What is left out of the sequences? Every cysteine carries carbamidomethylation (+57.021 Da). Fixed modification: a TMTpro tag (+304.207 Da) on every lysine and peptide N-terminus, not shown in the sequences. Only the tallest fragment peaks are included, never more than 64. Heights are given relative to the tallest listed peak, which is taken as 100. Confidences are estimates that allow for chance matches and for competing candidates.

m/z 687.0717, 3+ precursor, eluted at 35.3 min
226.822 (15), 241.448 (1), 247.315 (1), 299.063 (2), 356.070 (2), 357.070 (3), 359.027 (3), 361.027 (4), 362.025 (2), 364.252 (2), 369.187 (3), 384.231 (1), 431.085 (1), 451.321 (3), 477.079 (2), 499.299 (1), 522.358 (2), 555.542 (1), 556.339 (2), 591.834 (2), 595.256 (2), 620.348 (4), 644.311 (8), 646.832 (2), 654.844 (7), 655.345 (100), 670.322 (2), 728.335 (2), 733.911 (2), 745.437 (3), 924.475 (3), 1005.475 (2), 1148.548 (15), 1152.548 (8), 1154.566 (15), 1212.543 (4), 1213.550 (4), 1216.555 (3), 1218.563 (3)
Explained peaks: y1 at 451.321; y2 at 522.358; b7^2 at 499.299; b9^2 at 591.834; b10^2 at 620.348; b12^2 at 733.911
Possible sequences: {"RAHSVAAQGGINAAK": "good"}
Modifications: only the fixed ones | Chemical formula: C76[13C]14H153N25[15N]4O25 | Backbone bonds with an ion: 6 of 14 | Protein match: succinate dehydrogenase (sdhA, Q6MRQ0) | Species: Bdellovibrio bacteriovorus | Measured neutral mass: 2058.193 Da

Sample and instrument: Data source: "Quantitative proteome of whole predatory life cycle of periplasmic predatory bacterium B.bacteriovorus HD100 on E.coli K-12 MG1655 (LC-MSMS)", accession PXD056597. The analysed material came from Bdellovibrio bacteriovorus HD100. Experimental condition: strain: HD100 and K-12 MG1655; material: cell pellet; genotype: wild type; medium: Ca/HEPES buffer. Enzyme: trypsin. Source instrument: Orbitrap Fusion Lumos.